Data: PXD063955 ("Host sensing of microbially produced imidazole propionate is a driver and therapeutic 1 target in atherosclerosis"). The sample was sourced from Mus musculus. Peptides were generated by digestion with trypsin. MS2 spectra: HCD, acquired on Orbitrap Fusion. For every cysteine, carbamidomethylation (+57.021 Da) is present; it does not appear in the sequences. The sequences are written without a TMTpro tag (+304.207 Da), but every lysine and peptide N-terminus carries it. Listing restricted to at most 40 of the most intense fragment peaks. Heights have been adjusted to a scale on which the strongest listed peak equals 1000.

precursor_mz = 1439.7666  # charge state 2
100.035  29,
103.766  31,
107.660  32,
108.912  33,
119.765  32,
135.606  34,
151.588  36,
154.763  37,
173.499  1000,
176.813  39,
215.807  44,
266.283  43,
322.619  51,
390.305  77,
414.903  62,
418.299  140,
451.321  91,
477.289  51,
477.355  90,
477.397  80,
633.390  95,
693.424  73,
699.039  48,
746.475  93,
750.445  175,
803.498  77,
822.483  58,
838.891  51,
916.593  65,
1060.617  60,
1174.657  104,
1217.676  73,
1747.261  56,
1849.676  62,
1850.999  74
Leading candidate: IQSLGLGEDWSVDGGPAAAGGGQK, probability 90%
Mods: only the fixed ones
Calculated monoisotopic mass: 2877.5118 Da
Precursor mass error: +2.4 ppm
Share of listed intensity explained: 33%
Bonds covered: 10 of 23
Peaks accounted for: 750.445 y5, 418.299 b1, 1174.657 y11, 633.390 b3, 746.475 b4, 451.321 y1, 803.498 b5, 390.305 a1, 1217.676 b9, 693.424 y4, 1060.617 y9